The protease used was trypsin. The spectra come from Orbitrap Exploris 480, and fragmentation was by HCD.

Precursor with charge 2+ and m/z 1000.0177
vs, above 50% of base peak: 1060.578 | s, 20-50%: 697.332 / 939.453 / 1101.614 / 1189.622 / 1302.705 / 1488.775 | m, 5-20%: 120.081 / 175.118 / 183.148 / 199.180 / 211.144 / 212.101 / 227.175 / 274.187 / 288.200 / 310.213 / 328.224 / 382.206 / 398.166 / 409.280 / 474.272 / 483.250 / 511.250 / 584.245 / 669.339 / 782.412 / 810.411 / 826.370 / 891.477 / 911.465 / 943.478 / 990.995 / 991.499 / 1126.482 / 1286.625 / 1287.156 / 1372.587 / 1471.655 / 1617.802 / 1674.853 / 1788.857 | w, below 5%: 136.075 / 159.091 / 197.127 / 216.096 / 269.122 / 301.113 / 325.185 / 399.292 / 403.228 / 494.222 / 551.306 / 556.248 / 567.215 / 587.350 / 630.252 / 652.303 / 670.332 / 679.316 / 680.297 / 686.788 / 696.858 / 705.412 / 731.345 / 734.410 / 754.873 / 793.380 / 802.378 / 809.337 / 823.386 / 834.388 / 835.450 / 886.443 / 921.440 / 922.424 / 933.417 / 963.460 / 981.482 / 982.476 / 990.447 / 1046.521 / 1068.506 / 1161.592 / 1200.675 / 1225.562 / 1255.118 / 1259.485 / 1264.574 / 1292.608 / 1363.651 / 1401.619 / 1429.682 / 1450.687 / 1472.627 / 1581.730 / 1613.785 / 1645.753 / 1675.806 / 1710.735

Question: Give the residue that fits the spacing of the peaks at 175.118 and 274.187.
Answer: Delta = 99.069; match: valine (V) (residue mass 99.068).

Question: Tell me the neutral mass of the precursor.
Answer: The neutral mass is 1998.021 Da, from (m/z − 1.00728) × 2.

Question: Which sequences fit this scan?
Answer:
* LPNGEWLEPQTFIAEVR (99%)

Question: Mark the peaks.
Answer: 120.081 imm. F, 159.091 imm. W, 175.118 y1, 183.148 a2, 211.144 b2, 212.101 int. PN, 269.122 int. PNG, 274.187 y2, 301.113 int. NGE, 325.185 b3, 382.206 b4, 398.166 int. PNGE, 403.228 y3, 474.272 y4, 494.222 b5-NH3, 511.250 b5, 584.245 int. PNGEW, 587.350 y5, 679.316 b6-H2O, 680.297 b6-NH3, 697.332 b6, 734.410 y6, 782.412 a7, 793.380 b7-NH3, 810.411 b7, 886.443 y15-NH3 2+, 911.465 a8, 921.440 b8-H2O, 922.424 b8-NH3, 939.453 b8, 943.478 y16 2+, 990.995 p-H2O 2+, 991.499 p-NH3 2+, 1060.578 y9, 1189.622 y10, 1302.705 y11, 1488.775 y12, 1617.802 y13, 1674.853 y14, 1788.857 y15
Another precursor seems to contribute: IITVPTFVM[Oxidation]HGDDDQIVPIADSALLSSK (3+, m/z 1000.18): 227.175 b2, 328.224 b3, 705.412 y7, 891.477 y9, 1101.614 y11, 1200.675 y12